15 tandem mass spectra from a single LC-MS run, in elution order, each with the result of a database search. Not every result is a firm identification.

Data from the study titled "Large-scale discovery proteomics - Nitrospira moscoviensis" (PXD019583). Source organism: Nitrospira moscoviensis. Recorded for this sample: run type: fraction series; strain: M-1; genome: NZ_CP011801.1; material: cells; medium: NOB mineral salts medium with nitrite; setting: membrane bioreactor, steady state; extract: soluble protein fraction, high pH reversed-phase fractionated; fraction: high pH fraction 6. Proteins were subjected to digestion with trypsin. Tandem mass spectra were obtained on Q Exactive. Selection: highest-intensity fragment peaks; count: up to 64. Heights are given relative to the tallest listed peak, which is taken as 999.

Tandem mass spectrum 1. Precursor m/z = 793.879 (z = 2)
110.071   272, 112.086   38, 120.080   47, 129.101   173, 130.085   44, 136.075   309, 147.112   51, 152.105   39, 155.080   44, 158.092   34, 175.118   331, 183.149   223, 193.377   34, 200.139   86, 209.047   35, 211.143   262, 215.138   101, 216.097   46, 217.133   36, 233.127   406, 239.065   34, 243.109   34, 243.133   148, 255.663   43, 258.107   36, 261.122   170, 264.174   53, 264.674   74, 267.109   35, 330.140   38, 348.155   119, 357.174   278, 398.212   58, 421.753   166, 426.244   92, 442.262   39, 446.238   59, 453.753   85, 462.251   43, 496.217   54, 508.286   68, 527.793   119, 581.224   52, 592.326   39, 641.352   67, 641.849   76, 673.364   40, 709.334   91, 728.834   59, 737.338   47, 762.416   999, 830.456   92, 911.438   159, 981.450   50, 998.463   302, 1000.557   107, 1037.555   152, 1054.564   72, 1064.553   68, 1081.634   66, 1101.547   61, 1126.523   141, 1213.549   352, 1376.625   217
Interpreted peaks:
y1: 175.118
y4: 508.286
y7: 911.438
y8: 998.463
y9: 1126.523
y10: 1213.549
y11: 1376.625
y12++: 737.338
b2: 211.143
y1-NH3: 158.092
y5-NH3: 709.334
a2: 183.149
internal-PYS-H2O: 330.140
internal-PYS: 348.155
imm R-NH3: 112.086
imm Y: 136.075
Interpretation: LPYSQSGQW[+31.9898]GYLR [0.90]
PTMs: dioxidation on W9; Share of listed intensity explained: 35%; Measured neutral mass: 1585.743 Da

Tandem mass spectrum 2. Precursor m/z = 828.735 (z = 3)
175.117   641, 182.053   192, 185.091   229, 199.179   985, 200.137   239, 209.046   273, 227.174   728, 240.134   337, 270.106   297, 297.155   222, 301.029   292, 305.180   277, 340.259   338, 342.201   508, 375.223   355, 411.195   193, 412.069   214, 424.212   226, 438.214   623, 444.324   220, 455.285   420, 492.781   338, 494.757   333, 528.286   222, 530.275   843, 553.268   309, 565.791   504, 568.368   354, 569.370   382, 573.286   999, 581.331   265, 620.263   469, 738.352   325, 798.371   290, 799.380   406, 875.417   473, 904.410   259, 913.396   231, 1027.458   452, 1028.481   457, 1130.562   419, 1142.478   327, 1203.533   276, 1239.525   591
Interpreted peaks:
y3: 305.180
y5: 581.331
y7: 798.371
y8: 913.396
y10: 1027.458
y11: 1142.478
y12: 1239.525
y12++: 620.263
b2: 227.174
b3: 342.201
b6: 738.352
b7: 875.417
b7++: 438.214
b8++: 494.757
b9++: 530.275
b10: 1130.562
b10++: 565.791
y2-H2O: 200.137
a2: 199.179
internal-PDG: 270.106
y7 M+1: 799.380
Interpretation: LIDC[+57.0215]HVHLAALPDGGN[+0.9840]GC[+57.0215]YISAK as its M+2 isotope [0.90]
PTMs: carbamidomethylation on C4, deamidation on N16 and carbamidomethylation on C18; Share of listed intensity explained: 55%; Measured neutral mass: 2483.183 Da (M+2 peak)

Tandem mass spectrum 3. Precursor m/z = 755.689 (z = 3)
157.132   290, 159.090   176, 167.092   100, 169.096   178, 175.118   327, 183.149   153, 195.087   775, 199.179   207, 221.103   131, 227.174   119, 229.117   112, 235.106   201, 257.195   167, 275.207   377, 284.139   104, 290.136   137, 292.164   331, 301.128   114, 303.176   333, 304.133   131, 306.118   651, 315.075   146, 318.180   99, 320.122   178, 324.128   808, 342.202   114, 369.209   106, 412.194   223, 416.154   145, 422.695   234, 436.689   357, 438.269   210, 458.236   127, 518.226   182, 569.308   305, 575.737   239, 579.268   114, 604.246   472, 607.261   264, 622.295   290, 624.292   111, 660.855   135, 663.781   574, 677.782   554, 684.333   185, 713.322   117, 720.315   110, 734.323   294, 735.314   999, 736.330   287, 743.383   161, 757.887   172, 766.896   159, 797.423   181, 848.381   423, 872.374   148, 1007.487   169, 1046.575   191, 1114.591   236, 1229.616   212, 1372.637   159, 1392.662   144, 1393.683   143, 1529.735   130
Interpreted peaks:
y2: 275.207
y3: 438.269
y4: 569.308
y5: 684.333
y6: 797.423
y9: 1114.591
y10: 1229.616
y12: 1529.735
b2: 195.087
b3: 324.128
b5: 607.261
b5++: 304.133
b6: 735.314
b7: 872.374
b7++: 436.689
b8++: 518.226
b9++: 575.737
b10++: 604.246
b11++: 677.782
b12++: 734.323
b14++: 848.381
y2-H2O: 257.195
b3-H2O: 306.118
a2: 167.092
a5: 579.268
internal-IL-CO: 199.179
internal-IL: 227.174
internal-LD: 229.117
internal-PW: 284.139
internal-YK: 292.164
internal-HY: 301.128
internal-GFI: 318.180
internal-DGF: 320.122
internal-ILD: 342.202
internal-PWQ: 412.194
internal-HYD: 416.154
imm W: 159.090
Interpretation: HGEPWQHYDGFILDMYKK as its M+1 isotope [0.99]
PTMs: none; Share of listed intensity explained: 66%; Measured neutral mass: 2264.045 Da (M+1 peak)

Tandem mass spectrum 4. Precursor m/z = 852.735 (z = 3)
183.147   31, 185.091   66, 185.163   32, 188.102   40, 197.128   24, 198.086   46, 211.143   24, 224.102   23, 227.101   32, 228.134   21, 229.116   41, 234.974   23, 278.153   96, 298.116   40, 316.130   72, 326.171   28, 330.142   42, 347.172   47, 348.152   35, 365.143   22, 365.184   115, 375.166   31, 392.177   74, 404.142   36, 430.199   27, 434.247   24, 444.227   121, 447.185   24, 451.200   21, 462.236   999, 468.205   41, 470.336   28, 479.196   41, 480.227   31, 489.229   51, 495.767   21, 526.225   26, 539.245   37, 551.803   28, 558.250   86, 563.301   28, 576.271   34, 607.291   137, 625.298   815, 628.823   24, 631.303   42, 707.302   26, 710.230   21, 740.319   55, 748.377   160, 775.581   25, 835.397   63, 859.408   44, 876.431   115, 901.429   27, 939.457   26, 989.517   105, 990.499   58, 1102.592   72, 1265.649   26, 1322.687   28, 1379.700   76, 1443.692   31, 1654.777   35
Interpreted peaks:
y3: 434.247
y4: 563.301
y6: 748.377
y7: 876.431
y8: 989.517
y9: 1102.592
y9++: 551.803
y10: 1265.649
y11: 1322.687
y12: 1379.700
y15: 1654.777
y16++: 901.429
y7-NH3: 859.408
y7-NH3++: 430.199
b2-H2O: 198.086
a2: 188.102
Interpretation: QSPSGPEAFGSMGGYLIQGQEMKR as its M+1 isotope [0.90]
PTMs: none; Share of listed intensity explained: 19%; Measured neutral mass: 2555.183 Da (M+1 peak)

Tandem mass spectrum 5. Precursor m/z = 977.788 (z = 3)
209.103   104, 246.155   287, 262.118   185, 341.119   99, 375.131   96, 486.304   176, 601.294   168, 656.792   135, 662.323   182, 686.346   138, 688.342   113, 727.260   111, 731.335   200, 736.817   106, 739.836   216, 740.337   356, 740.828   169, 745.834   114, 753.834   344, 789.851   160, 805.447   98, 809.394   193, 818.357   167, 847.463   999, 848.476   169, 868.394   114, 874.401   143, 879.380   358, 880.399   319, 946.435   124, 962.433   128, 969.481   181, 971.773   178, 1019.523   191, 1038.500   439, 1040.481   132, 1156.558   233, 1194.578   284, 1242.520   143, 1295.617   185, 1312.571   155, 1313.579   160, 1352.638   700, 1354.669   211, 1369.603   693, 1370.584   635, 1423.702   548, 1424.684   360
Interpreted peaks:
y2: 246.155
y6: 662.323
y7: 809.394
y10: 1038.500
y12: 1194.578
y13: 1295.617
y14: 1352.638
y15: 1423.702
b5: 601.294
b7: 879.380
b11: 1312.571
b11++: 656.792
b12: 1369.603
b13++: 753.834
b16++: 868.394
b18++: 946.435
y26-H2O++: 1313.579
b8-H2O: 962.433
internal-HA: 209.103
internal-FN: 262.118
Interpretation: REESVYDTFNAGHAGTGVSAAFGMVEAR as its M+2 isotope [0.90]
PTMs: none; Share of listed intensity explained: 47%; Measured neutral mass: 2930.342 Da (M+2 peak)

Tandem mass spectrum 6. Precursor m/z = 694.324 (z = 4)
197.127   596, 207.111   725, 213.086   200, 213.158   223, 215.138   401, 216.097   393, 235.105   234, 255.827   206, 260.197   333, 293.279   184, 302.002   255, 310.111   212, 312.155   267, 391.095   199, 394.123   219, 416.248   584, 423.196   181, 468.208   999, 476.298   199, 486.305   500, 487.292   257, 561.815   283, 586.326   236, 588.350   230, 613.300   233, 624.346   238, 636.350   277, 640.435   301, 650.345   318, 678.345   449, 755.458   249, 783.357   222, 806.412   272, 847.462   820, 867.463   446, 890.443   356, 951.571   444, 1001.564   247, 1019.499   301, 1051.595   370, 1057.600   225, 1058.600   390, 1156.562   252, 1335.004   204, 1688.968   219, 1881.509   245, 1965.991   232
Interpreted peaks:
y4: 416.248
y5: 487.292
y6: 624.346
y9: 867.463
y11: 1051.595
y12++: 561.815
b2: 235.105
y7-NH3: 678.345
a2: 207.111
internal-YDD: 394.123
internal-PPASD: 468.208
Interpretation: AYPPASDPIYDDC[+57.0215]WAALTAAHAPATK as its M+1 isotope [0.90]
PTMs: carbamidomethylation on C13; Share of listed intensity explained: 31%; Measured neutral mass: 2773.267 Da (M+1 peak)

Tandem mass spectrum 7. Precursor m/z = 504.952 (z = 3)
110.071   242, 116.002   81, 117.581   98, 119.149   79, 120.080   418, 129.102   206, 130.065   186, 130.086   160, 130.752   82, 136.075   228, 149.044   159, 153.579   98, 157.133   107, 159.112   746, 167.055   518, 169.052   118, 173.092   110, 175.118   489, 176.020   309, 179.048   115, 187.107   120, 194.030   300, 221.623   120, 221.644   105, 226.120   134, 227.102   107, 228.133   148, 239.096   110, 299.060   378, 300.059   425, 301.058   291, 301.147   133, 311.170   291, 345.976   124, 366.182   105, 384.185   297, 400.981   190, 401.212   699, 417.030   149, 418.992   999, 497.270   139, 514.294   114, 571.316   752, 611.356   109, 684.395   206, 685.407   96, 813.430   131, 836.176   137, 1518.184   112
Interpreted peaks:
y1: 175.118
y3: 401.212
y4: 514.294
y5: 571.316
y6: 684.395
b2: 187.107
b3: 301.147
y3-NH3: 384.185
b5-H2O: 497.270
a2: 159.112
Interpretation: SVNLTLAELGLPER as its M+1 isotope [0.99]
PTMs: none; Share of listed intensity explained: 32%; Measured neutral mass: 1511.834 Da (M+1 peak)

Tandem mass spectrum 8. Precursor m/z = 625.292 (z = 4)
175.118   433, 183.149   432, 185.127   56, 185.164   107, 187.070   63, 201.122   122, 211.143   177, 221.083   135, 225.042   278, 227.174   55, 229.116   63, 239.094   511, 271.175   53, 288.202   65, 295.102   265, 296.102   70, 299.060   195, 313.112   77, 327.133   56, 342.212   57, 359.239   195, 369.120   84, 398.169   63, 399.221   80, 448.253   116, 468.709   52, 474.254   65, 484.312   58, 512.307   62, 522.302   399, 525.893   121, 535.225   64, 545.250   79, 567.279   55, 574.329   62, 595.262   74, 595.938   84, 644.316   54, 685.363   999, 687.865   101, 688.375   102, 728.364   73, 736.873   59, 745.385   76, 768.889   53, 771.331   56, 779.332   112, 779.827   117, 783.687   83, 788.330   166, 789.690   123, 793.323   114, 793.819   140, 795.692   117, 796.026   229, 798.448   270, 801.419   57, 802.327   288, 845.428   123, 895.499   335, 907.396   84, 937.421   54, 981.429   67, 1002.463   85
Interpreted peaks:
y1: 175.118
y2: 288.202
y3: 359.239
y4: 522.302
y5: 685.363
y6: 798.448
y7: 895.499
y7++: 448.253
y10++: 687.865
y11++: 745.385
y13++: 845.428
y19+++: 795.692
b13++: 802.327
b13+++: 535.225
b15++: 907.396
y2-NH3: 271.175
y3-NH3: 342.212
y11-NH3++: 736.873
b13-H2O++: 793.323
b13-NH3++: 793.819
internal-PL-CO: 183.149
internal-AI: 185.127
internal-GE: 187.070
internal-PL: 211.143
internal-YY: 327.133
internal-YYA: 398.169
y19+++ M+1: 796.026
Interpretation: IGEDGLWAEDRWHPLYYAIR, carrying a calcium ion in place of two protons (+37.947 Da) at an undetermined site [0.90]
Measured neutral mass: 2497.139 Da

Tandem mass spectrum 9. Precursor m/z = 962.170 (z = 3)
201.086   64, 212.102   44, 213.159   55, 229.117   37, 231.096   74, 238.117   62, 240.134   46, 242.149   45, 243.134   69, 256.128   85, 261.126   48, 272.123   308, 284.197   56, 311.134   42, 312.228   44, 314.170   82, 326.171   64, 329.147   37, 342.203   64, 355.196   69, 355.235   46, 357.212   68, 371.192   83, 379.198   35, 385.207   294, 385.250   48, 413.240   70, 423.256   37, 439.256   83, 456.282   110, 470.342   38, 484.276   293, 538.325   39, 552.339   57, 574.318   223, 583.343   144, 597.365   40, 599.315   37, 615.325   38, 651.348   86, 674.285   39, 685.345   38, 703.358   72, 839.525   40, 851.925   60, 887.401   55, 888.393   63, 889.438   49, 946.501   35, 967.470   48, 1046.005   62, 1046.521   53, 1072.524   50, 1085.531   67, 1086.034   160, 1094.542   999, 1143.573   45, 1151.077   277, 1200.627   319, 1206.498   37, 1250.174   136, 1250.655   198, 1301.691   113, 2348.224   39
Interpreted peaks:
y8: 839.525
y12: 1301.691
y12++: 651.348
y17++: 851.925
y21++: 1046.005
y22++: 1094.542
y23++: 1151.077
y24++: 1200.627
y25++: 1250.174
b3: 272.123
b4: 385.207
b5: 484.276
b6: 583.343
y22-H2O++: 1085.531
y22-NH3++: 1086.034
a4: 357.212
a5: 456.282
internal-AE: 201.086
internal-LV: 213.159
internal-TE: 231.096
internal-PGT-H2O: 238.117
internal-GAL: 242.149
internal-EL: 243.134
internal-PGT: 256.128
internal-LVV: 312.228
internal-AEL: 314.170
internal-ELV: 342.203
internal-PGTV: 355.196
internal-AELV: 413.240
Interpretation: AAELVVLPGTVMSAAGDTMTEGGALPIRR as its M+1 isotope [0.90]
PTMs: none; Share of listed intensity explained: 68%; Measured neutral mass: 2883.488 Da (M+1 peak)

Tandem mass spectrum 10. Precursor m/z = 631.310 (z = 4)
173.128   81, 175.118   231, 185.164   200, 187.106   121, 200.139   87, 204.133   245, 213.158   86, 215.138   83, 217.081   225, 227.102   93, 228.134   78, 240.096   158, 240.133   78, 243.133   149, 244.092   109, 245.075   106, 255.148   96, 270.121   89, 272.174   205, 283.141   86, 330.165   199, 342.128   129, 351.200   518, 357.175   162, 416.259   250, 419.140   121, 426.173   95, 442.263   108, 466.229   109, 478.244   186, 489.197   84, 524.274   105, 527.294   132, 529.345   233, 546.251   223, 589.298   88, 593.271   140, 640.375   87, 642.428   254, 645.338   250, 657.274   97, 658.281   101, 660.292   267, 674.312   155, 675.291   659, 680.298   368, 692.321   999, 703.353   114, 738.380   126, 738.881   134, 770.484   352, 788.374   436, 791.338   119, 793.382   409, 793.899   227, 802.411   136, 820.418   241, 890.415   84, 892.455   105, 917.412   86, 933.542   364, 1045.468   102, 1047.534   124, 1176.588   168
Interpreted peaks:
y2: 204.133
y3: 351.200
y4: 466.229
y6: 692.321
y7: 820.418
y9: 1047.534
y9++: 524.274
y10: 1176.588
y11++: 645.338
y12++: 738.380
y13++: 802.411
b5: 546.251
b6: 675.291
b7: 788.374
b8: 917.412
b9: 1045.468
y2-NH3: 187.106
y6-H2O: 674.312
y13-NH3++: 793.899
b2-NH3: 240.133
b6-H2O: 657.274
internal-NL-CO: 200.139
internal-EL-CO: 215.138
internal-DE-CO: 217.081
internal-PE: 227.102
internal-NL: 228.134
internal-EL: 243.133
internal-EN: 244.092
internal-DE: 245.075
internal-PED: 342.128
internal-LEN: 357.175
internal-SSDE: 419.140
internal-PEDF: 489.197
b6-H2O M+1: 658.281
y12++ M+1: 738.881
Interpretation: KQSSDELEQWLENLKPEDFGK as its M+2 isotope [0.99]
PTMs: none; Share of listed intensity explained: 57%; Measured neutral mass: 2521.211 Da (M+2 peak)

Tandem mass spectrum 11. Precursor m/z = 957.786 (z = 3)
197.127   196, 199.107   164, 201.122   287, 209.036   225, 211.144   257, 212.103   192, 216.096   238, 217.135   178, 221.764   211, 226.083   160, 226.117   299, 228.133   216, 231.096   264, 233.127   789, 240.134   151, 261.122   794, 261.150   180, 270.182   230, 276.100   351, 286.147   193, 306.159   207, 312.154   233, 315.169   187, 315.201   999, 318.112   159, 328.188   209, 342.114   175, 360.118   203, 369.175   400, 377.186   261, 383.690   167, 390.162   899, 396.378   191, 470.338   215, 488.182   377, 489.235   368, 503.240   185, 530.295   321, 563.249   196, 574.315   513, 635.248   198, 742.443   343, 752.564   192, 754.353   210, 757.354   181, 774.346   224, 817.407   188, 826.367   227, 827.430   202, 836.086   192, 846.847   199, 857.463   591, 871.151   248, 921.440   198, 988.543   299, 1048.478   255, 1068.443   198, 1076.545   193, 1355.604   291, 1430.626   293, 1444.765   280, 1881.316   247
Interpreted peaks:
y3: 315.201
y5: 530.295
y7: 742.443
y8: 857.463
y13: 1444.765
b2: 231.096
y2-NH3: 201.122
b3-H2O: 360.118
b4-H2O: 488.182
b5-H2O: 635.248
internal-EVV: 328.188
internal-PYE: 390.162
internal-PYEV: 489.235
Interpretation: ETM[+15.9949]QFFDKYGYPYEVVDVLSQPAK as its M+1 isotope [0.90]
PTMs: oxidation on M3; Share of listed intensity explained: 31%; Measured neutral mass: 2870.336 Da (M+1 peak)

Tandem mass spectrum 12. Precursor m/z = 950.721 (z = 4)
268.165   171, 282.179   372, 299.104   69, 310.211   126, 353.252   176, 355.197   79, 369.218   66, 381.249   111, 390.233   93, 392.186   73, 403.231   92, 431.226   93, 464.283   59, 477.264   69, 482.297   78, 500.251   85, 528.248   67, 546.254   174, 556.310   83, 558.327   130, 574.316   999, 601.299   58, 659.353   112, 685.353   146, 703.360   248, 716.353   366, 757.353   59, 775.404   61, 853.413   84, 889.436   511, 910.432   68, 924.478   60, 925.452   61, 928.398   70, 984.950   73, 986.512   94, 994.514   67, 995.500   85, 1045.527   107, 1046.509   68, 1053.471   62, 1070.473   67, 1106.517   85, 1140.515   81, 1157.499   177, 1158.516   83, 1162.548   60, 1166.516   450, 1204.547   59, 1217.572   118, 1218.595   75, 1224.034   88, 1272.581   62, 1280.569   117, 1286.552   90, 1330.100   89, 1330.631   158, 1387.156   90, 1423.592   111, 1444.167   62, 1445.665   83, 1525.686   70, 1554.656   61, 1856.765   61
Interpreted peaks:
y3: 403.231
y6: 716.353
y7: 853.413
y8: 910.432
y9: 1070.473
y10: 1157.499
y11: 1286.552
y12: 1423.592
y13: 1554.656
y16++: 928.398
y17++: 984.950
y18++: 1053.471
y20++: 1166.516
y21++: 1224.034
y22++: 1280.569
y23++: 1330.100
y25++: 1444.167
y26++: 1525.686
y29+++: 1106.517
b3: 282.179
b4: 381.249
b5: 482.297
y5-H2O: 601.299
b5-H2O: 464.283
a4: 353.252
internal-PGL: 268.165
internal-PLV: 310.211
internal-VTPG: 355.197
internal-PGLY: 431.226
internal-PGLYD: 546.254
Interpretation: APLVTPGLYDLVLDPEHLSLTMHESC[+57.0215]GHPSELDR as its M+1 isotope [0.90]
PTMs: carbamidomethylation on C26; Share of listed intensity explained: 47%; Measured neutral mass: 3798.855 Da (M+1 peak)

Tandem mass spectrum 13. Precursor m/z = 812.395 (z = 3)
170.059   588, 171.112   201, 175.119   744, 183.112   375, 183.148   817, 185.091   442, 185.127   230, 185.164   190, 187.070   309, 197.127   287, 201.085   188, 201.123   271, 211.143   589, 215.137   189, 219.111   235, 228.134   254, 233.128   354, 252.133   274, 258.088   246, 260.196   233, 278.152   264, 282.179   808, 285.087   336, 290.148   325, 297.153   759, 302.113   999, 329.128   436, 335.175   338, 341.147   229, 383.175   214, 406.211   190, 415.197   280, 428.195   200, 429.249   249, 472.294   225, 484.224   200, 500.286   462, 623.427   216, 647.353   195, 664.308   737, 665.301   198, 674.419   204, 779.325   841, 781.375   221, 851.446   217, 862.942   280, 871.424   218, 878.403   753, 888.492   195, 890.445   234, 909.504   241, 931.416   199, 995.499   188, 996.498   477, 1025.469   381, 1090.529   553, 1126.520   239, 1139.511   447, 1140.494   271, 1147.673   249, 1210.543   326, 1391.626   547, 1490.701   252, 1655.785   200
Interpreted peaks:
y2: 278.152
y3: 335.175
y10: 1090.529
y12: 1391.626
y13: 1490.701
y14++: 781.375
y18++: 995.499
b4-H2O: 329.128
b5-H2O: 428.195
Interpretation: AGMSVPIAFAVWDGANIERN[+0.9840]GMK [0.80] or AGMSVPIAFAVWDGAN[+0.9840]IERNGMK [0.05]
Positional isomers that this scan does not fully resolve.
Measured neutral mass: 2434.163 Da

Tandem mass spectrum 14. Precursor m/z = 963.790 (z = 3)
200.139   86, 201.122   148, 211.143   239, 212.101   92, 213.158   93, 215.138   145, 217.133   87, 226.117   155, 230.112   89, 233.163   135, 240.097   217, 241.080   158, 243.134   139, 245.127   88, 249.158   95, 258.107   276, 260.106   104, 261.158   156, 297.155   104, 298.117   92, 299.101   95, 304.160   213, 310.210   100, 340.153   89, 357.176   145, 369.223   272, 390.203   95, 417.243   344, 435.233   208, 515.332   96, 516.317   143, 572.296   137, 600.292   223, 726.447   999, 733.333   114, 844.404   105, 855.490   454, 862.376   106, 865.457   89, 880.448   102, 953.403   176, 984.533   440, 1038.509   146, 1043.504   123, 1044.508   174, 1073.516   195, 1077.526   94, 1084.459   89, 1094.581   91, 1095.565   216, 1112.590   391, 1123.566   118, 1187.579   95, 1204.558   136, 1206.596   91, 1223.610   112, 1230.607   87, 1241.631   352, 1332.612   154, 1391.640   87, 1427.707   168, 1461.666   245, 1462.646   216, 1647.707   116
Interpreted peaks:
y2: 304.160
y3: 417.243
y4: 516.317
y6: 726.447
y7: 855.490
y8: 984.533
y9: 1112.590
y10: 1241.631
y11: 1427.707
b4: 600.292
b6: 844.404
b8: 1073.516
b9: 1204.558
b10: 1332.612
b11: 1461.666
y9-H2O: 1094.581
y9-NH3: 1095.565
a2: 249.158
a3: 435.233
a4: 572.296
internal-PL: 211.143
internal-TQ-H2O: 212.101
internal-LV: 213.158
internal-IE-CO: 215.138
internal-PF-CO: 217.133
internal-TQ: 230.112
internal-QE-H2O: 240.097
internal-IE: 243.134
internal-PF: 245.127
internal-QE: 258.107
internal-QM: 260.106
internal-PLV: 310.210
internal-PFTQMQ: 733.333
Interpretation: YLWHPFTQMQEWEQEEPLVIER as its M+1 isotope [0.99]
PTMs: none; Share of listed intensity explained: 65%; Measured neutral mass: 2888.348 Da (M+1 peak)

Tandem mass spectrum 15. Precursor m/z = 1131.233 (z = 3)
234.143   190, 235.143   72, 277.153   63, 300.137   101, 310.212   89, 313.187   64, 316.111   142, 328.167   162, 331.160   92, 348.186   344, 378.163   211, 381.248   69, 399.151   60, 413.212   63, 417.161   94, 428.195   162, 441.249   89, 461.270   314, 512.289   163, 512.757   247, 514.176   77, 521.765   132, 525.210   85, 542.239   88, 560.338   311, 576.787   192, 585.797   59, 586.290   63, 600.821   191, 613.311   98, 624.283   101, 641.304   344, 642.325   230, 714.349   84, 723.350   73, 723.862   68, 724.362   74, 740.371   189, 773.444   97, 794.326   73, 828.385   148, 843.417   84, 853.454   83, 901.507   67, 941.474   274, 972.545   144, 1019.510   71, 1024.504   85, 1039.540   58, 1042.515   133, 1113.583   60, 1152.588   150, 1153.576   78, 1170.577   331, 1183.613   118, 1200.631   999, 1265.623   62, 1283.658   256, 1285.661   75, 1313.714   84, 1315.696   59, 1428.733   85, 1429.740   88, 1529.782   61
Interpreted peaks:
y2: 234.143
y3: 348.186
y4: 461.270
y5: 560.338
y7: 773.444
y8: 901.507
y9: 972.545
y11: 1200.631
y11++: 600.821
y12: 1313.714
y13: 1428.733
y14: 1529.782
b3: 328.167
b4: 441.249
b5: 512.289
b7: 714.349
b9: 828.385
b10: 941.474
b11: 1042.515
b12: 1170.577
b13: 1283.658
y3-NH3: 331.160
y11-NH3: 1183.613
b11-H2O: 1024.504
internal-IY: 277.153
internal-PMA: 300.137
internal-PVL: 310.212
internal-NVV: 313.187
internal-DAE: 316.111
internal-YVD: 378.163
internal-PVLA: 381.248
internal-AQNV: 413.212
internal-DAET: 417.161
internal-PMAQ: 428.195
internal-PMAQN: 542.239
internal-PMAQNV: 641.304
y13 M+1: 1429.740
Interpretation: MPVLASDGGLTQIYVDAETDIPMAQNVVINSK as its M+2 isotope [0.98]
PTMs: none; Share of listed intensity explained: 71%; Measured neutral mass: 3390.677 Da (M+2 peak)